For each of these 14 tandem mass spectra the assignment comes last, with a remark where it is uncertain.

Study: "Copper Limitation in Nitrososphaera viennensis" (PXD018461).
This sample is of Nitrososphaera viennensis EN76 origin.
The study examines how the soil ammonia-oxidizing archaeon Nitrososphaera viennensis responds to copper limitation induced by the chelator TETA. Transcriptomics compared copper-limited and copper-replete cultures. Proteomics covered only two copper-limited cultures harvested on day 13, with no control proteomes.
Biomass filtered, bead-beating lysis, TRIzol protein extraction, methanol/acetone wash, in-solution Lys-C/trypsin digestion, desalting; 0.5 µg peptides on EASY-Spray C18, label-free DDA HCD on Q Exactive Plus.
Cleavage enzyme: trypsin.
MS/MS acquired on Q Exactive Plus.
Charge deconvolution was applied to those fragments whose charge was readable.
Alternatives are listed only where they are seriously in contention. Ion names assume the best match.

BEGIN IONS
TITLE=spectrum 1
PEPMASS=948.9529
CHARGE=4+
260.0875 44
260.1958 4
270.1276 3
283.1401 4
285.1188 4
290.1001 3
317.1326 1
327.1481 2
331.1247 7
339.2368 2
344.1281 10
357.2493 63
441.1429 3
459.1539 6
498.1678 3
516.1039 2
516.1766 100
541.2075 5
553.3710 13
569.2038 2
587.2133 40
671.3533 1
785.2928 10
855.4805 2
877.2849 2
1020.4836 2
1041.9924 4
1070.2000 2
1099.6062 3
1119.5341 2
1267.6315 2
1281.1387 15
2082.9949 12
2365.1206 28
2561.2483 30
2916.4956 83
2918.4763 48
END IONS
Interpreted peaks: none made
Hits: unassigned

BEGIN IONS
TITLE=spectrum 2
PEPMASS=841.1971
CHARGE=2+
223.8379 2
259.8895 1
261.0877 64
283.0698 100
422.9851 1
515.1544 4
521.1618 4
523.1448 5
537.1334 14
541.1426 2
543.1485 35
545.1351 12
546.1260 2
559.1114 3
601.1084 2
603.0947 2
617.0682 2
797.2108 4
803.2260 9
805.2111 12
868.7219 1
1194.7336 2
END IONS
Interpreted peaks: none made
Hits: not identified

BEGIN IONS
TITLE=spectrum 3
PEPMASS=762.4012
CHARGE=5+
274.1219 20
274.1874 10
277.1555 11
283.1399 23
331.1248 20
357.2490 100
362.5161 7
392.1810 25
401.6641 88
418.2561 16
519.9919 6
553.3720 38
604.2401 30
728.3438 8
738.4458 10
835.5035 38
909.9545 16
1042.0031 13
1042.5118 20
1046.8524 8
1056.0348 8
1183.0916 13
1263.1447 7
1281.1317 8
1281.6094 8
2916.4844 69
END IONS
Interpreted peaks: y3 357.2490, b3 392.1810, b2 277.1555
Hits: {"IYDVYIKEMETLQAQDLLVQKDIAERSEEIPK": "tentative"}

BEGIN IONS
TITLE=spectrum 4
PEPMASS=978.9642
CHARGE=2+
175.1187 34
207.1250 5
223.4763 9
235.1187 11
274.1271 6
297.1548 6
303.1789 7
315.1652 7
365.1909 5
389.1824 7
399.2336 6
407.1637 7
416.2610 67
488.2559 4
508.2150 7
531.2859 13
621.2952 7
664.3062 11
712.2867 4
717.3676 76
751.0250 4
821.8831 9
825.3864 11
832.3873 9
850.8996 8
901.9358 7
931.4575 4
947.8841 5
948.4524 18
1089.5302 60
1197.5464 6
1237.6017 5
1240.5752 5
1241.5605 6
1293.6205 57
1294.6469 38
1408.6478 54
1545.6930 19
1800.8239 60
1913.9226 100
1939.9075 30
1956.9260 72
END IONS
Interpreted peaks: none made
Hits: unassigned

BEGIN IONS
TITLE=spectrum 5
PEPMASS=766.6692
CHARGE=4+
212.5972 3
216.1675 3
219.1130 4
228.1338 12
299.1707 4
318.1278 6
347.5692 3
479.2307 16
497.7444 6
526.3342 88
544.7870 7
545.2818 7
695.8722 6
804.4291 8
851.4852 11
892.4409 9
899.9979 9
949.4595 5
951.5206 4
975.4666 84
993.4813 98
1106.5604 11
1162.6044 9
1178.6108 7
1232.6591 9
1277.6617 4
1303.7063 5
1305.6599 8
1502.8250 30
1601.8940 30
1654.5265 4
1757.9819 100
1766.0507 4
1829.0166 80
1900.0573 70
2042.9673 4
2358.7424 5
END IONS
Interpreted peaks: none made
Hits: none found

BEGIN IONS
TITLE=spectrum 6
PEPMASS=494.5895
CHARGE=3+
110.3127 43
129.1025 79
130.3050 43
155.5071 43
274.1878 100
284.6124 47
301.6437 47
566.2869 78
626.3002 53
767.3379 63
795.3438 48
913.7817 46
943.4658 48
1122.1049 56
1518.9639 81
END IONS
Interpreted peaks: y2 274.1878, b7 795.3438
Hits: {"RMESAGYKIGDVR": "tentative"}

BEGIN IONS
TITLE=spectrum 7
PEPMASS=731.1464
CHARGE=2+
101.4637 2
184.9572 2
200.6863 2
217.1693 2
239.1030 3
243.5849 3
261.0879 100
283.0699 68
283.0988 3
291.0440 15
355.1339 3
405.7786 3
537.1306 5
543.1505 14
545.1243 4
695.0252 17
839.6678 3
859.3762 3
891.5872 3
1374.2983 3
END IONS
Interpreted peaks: none made
Hits: no reliable match

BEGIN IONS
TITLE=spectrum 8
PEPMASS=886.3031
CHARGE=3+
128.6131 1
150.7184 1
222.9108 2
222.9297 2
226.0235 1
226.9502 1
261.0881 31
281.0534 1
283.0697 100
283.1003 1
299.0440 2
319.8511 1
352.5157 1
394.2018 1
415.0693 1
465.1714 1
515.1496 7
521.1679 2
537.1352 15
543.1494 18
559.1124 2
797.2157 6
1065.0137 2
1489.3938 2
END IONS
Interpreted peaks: none made
Hits: no reliable match

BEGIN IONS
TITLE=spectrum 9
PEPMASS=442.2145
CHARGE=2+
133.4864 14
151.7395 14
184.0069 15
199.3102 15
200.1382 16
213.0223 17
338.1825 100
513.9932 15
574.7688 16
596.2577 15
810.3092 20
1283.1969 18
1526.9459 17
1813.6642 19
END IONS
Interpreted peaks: y2 338.1825
Hits: {"MSGRNYR": "doubtful"}

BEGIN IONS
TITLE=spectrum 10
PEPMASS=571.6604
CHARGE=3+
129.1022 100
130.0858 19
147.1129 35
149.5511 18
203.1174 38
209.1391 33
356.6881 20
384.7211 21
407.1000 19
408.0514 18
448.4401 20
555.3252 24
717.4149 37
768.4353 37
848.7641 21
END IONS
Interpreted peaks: a2 129.1022, b7 768.4353, y1 147.1129, b5 555.3252, b7++ 384.7211, y1-NH3 130.0858
Hits: {"VGRIEVNVETKGNVAK": "fairly confident"}

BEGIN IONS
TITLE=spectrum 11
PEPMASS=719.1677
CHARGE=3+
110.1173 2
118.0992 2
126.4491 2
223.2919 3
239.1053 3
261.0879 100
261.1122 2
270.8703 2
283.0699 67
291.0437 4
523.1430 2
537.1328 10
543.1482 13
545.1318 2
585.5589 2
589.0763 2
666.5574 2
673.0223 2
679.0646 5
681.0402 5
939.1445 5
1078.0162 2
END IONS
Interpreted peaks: none made
Hits: unidentified

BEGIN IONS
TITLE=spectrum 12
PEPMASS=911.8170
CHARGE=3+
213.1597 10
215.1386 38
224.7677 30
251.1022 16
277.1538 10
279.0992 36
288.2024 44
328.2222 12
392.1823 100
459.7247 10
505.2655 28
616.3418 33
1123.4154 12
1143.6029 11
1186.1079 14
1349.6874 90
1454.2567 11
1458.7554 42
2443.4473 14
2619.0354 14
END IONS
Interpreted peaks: none made
Hits: unknown

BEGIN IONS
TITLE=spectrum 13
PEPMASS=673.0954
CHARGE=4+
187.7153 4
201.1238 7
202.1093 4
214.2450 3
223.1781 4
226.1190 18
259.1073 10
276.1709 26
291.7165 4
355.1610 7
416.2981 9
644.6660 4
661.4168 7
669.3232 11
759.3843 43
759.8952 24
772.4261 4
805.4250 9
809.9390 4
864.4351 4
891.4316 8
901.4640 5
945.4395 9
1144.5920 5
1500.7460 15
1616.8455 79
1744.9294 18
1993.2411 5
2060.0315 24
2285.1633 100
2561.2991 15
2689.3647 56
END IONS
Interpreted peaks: none made
Hits: none found

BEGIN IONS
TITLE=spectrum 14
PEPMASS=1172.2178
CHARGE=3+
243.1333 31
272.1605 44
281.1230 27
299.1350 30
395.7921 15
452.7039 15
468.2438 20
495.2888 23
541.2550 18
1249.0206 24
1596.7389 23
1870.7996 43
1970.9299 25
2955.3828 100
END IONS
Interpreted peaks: b3 272.1605, y17 1870.7996, y4 495.2888, int PAAID 468.2438, b6-H2O 541.2550
Hits: {"SALESAPAAIDFEGSVVSGMGEGAYYMSLEGYKK": "tentative"}